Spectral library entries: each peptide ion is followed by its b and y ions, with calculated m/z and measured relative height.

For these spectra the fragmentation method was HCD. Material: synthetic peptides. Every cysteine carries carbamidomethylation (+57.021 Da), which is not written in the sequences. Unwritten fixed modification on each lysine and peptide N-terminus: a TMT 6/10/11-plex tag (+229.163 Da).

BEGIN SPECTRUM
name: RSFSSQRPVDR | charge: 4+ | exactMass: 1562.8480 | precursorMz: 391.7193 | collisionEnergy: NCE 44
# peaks
175.119=999 y1
195.111=10 y3^2
237.155=230 b2^2
243.637=80 y4^2
290.146=190 y2
321.688=30 y5^2
354.206=70 b4^2
385.717=30 y6^2
389.214=270 y3
397.722=110 b5^2
429.233=160 y7^2
461.751=150 b6^2
473.303=20 b2
486.267=689 y4
546.283=90 y9^2
707.404=20 b4
794.436=30 b5
END SPECTRUM

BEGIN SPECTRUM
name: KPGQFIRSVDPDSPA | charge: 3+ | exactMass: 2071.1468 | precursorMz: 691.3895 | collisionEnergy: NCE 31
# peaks
187.108=999 y2
274.140=145 y3
294.218=130 b1^2
435.284=29 b4^2
486.219=116 y5
508.818=29 b5^2
565.360=14 b6^2
587.428=87 b1
643.411=29 b7^2
736.461=29 b9^2
793.975=840 b10^2
900.014=492 b12^2
943.530=608 b13^2
1485.733=29 y14
END SPECTRUM

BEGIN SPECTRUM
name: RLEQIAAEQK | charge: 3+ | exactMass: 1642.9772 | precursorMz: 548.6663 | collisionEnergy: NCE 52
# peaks
193.639=280 b1^2
250.181=40 b2^2
314.703=999 b3^2
376.276=629 y1
378.732=709 b4^2
386.271=240 b1
435.274=210 b5^2
470.793=150 b6^2
499.355=50 b2
504.334=230 y2
506.311=30 b7^2
628.398=460 b3
633.377=100 y3
704.414=100 y4
756.457=260 b4
775.451=50 y5
869.541=40 b5
940.578=30 b6
1011.615=10 b7
1140.657=10 b8
END SPECTRUM

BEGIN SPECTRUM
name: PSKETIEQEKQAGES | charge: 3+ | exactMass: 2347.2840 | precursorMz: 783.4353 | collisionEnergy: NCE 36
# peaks
106.050=48 y1
386.260=210 b3^2
414.255=129 b2
450.781=790 b4^2
491.210=64 y5
501.305=935 b5^2
557.847=516 b6^2
622.369=999 b7^2
686.398=999 b8^2
750.919=516 b9^2
848.468=370 y6
900.555=145 b4
929.548=161 b10^2
977.510=226 y7
993.577=81 b11^2
1001.603=64 b5
1011.541=81 y14^2
1105.569=226 y8
1114.687=81 b6
1234.611=193 y9
1243.730=64 b7
1347.695=64 y10
1448.743=64 y11
END SPECTRUM

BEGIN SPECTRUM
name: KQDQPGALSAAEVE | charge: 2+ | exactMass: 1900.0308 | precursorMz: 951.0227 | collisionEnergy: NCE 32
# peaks
148.060=120 y1
247.129=170 y2
376.171=10 y3
518.246=10 y5
587.428=130 b1
592.345=879 b7^2
648.887=769 b8^2
692.403=739 b9^2
715.487=60 b2
727.922=659 b10^2
763.441=779 b11^2
827.962=999 b12^2
830.514=719 b3
877.496=140 b13^2
943.473=50 y10
958.572=390 b4
1071.532=20 y11
1112.646=60 b6
1183.684=120 b7
1296.768=80 b8
1383.800=40 b9
1454.837=20 b10
1525.874=20 b11
END SPECTRUM

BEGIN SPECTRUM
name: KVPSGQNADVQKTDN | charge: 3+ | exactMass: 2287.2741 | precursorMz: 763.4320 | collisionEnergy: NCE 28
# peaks
294.218=46 b1^2
343.752=279 b2^2
435.794=46 b4^2
464.305=46 b5^2
528.334=209 b6^2
585.356=279 b7^2
587.428=46 b1
620.874=395 b8^2
678.388=999 b9^2
686.497=116 b2
706.393=186 y4
727.922=511 b10^2
791.951=209 b11^2
801.900=93 y13^2
834.452=232 y5
933.520=209 y6
1048.547=139 y7
1119.584=70 y8
END SPECTRUM

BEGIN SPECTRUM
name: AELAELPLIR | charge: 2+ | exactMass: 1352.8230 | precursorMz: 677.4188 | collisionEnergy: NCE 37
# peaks
175.119=649 y1
288.203=50 y2
301.207=210 b1
401.287=10 y3
430.250=420 b2
498.340=180 y4
543.334=230 b3
611.424=440 y5
614.371=270 b4
740.466=80 y6
743.414=999 b5
811.504=190 y7
856.498=759 b6
924.588=240 y8
953.551=50 b7
1053.630=200 y9
1066.635=180 b8
1179.719=100 b9
END SPECTRUM

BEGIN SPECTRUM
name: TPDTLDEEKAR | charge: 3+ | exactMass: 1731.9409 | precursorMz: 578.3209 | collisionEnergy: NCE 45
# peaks
175.119=889 y1
246.156=150 y2
302.211=300 y3^2
331.218=999 b1
366.732=230 y4^2
428.271=10 b2
431.253=739 y5^2
488.767=60 y6^2
543.298=639 b3
545.309=60 y7^2
595.833=290 y8^2
603.414=50 y3
644.345=280 b4
653.346=40 y9^2
701.872=250 y10^2
744.403=20 b9^2
757.429=30 b5
779.922=30 b10^2
861.499=70 y5
872.456=140 b6
976.526=90 y6
1001.499=30 b7
1089.610=30 y7
1130.542=30 b8
1190.658=30 y8
1305.685=20 y9
END SPECTRUM

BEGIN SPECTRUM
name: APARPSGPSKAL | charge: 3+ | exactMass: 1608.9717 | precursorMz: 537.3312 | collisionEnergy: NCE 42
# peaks
132.102=30 y1
203.139=30 y2
301.207=999 b1
313.203=320 b4^2
361.729=20 b5^2
372.744=90 y5^2
398.260=50 b2
401.255=20 y6^2
405.245=30 b6^2
433.756=40 b7^2
469.297=230 b3
482.282=10 b8^2
493.298=80 y8^2
525.798=30 b9^2
560.397=90 y3
571.348=20 y9^2
606.867=10 y10^2
647.429=110 y4
655.393=270 y11^2
744.482=140 y5
801.503=120 y6
888.535=80 y7
985.588=180 y8
1050.589=20 b9
END SPECTRUM

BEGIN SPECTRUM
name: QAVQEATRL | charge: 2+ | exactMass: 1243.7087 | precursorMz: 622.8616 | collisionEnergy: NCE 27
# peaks
358.229=709 b1
389.251=70 y3
429.266=280 b2
460.288=599 y4
528.334=420 b3
557.314=999 b8^2
656.393=270 b4
717.389=170 y6
785.435=599 b5
816.457=170 y7
856.473=180 b6
887.495=430 y8
957.520=90 b7
END SPECTRUM